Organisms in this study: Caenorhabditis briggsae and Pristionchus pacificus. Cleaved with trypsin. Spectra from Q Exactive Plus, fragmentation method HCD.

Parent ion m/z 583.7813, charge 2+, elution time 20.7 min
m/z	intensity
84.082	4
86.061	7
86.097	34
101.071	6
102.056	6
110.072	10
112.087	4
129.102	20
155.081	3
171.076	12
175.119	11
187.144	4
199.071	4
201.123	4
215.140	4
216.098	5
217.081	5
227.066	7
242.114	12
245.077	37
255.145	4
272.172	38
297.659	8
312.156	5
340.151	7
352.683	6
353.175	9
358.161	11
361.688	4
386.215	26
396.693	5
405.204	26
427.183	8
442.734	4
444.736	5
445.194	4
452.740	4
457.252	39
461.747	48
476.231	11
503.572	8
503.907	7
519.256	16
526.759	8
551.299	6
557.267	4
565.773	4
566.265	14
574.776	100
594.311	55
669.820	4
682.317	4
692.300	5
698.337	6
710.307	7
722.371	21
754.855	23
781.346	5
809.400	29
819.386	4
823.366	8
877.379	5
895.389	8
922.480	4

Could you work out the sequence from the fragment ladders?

Precursor m/z 583.7813, charge 2+, neutral mass 1165.548 Da.

y-ion ladder, read starting at the C-terminus, from H2O plus a proton (19.018):
y1 175.119: +156.101 = R
y2 272.172: +97.053 = P
y3 386.215: +114.043 = N
y4 457.252: +71.037 = A
y5 594.311: +137.059 = H
y6 722.371: +128.060 = Q
y7 809.400: +87.029 = S
y8 922.480: +113.080 = L/I
Remaining mass between the last y ion and MH+: 244.08 = a gap that fits D + E, or M(+15.99) + P (order open)

b ladder, read from the N-terminal end, beginning with a proton (1.007):
b2 245.077: +244.070 = a gap that fits D + E, or M(+15.99) + P (order open)
b3 358.161: +113.084 = L/I
b4 445.194: +87.033 = S
b6 710.307: +265.113 = a gap that fits H + Q (order open)
b7 781.346: +71.039 = A
b8 895.389: +114.043 = N
Difference between MH+ less water and the last b ion: 253.16 = a gap that fits P + R (order open)

Partial sequence: [gap 244.070]LSQHANPR. Any L could be I.

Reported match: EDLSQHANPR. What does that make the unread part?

ED accounts for the 244.070 gap (calc. 244.070).
The whole peptide comes to 1165.548 Da, against 1165.548 measured.

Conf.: very strong, 99%
Peak labels: 175.119: y(1), 272.172: y(2), 386.215: y(3), 457.252: y(4), 594.311: y(5), 297.659: y(5) 2+, 722.371: y(6), 361.688: y(6) 2+, 809.400: y(7), 405.204: y(7) 2+, 922.480: y(8), 461.747: y(8) 2+, 519.256: y(9) 2+, 245.077: b(2), 358.161: b(3), 445.194: b(4), 710.307: b(6), 781.346: b(7), 895.389: b(8), 255.145: y(2)-NH3, 353.175: y(6)-NH3 2+, 396.693: y(7)-NH3 2+, 452.740: y(8)-H2O 2+, 227.066: b(2)-H2O, 340.151: b(3)-H2O, 427.183: b(4)-H2O, 692.300: b(6)-H2O, 877.379: b(8)-H2O, 102.056: a(1), 217.081: a(2), 682.317: a(6), 574.776: parent-H2O 2+, 201.123: internal-LS, 216.098: internal-SQ, 86.097: Imm-L/I, 101.071: Imm-Q, 110.072: Imm-H, 112.087: Imm-R-NH3